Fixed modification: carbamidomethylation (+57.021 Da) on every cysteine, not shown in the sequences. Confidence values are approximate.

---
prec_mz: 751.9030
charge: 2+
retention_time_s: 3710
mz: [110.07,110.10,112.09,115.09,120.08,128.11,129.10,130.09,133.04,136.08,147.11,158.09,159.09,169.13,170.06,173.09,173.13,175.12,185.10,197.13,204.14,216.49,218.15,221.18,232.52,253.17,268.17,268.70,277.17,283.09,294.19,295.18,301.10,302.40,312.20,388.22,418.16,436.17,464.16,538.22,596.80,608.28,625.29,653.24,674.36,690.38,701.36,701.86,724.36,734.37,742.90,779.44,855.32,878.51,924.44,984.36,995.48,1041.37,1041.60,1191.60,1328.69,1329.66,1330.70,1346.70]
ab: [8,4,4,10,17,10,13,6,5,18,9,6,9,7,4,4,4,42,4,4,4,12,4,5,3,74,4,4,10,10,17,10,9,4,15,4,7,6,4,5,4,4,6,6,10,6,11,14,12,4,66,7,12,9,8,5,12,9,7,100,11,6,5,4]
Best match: [Acetyl]-LRPVAAEVYGTER (confidence 85%)
Mods: acetylation on the N-terminus | Molecular formula: C66H107N19O21 | Matched intensity: 52% | Backbone bonds with an ion: 7 of 12 | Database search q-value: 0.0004 | Protein's organism: Homo sapiens | Neutral mass: 1501.791 Da
Peak labels: y1 (175.12), y5 (625.29), y6 (724.36), y8 (924.44), y9 (995.48), y11 (1191.60), y12++ (674.36), b2 (312.20), b7 (779.44), b8 (878.51), b12 (1328.69), y1-NH3 (158.09), y5-NH3 (608.28), y12-NH3 (1330.70), b2-H2O (294.19), b2-NH3 (295.18), a1 (128.11), parent-H2O++ (742.90), PV-CO internal (169.13), PV internal (197.13), PVA internal (268.17), immonium R-NH3 (112.09), immonium Y (136.08)

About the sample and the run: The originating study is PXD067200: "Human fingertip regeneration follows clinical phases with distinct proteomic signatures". The material is from Homo sapiens. Sample details: material: wound fluid; clinical group: fingertip amputation wound; treatment: silicone finger cap. Protein cleavage by trypsin. The data come from Q Exactive HF.